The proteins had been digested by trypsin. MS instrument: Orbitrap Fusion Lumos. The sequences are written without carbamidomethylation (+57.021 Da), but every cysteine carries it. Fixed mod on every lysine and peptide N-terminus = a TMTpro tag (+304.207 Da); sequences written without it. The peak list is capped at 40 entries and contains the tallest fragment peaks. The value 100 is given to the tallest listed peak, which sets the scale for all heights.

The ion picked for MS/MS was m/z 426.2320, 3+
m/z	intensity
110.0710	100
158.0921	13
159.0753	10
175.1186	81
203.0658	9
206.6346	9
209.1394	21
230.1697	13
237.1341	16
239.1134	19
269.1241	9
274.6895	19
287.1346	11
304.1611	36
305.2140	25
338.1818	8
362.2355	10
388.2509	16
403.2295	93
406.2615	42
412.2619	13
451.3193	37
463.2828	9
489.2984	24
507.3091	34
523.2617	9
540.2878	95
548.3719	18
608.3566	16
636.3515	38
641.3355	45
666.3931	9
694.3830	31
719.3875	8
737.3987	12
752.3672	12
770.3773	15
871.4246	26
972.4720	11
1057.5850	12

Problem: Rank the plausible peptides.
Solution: TTETHVER
P(correct): 0.99
Alternative assignments: nothing close

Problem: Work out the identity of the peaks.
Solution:
* 110.07 = immonium H
* 540.29 = y4
* 403.23 = y3
* 175.12 = y1
* 641.34 = y5
* 406.26 = b1
* 636.35 = b3
* 304.16 = y2
* 507.31 = b2
* 871.42 = y7
* 305.21 = tag ion
* 489.30 = b2-H2O
* 209.14 = internal HV-CO
* 239.11 = internal TH
* 237.13 = internal HV
* 608.36 = a3
* 770.38 = y6
* 158.09 = y1-NH3
* 752.37 = y6-H2O
* 737.40 = b4
* 287.13 = y2-NH3
* 523.26 = y4-NH3
* 338.18 = internal THV
* 719.39 = b4-H2O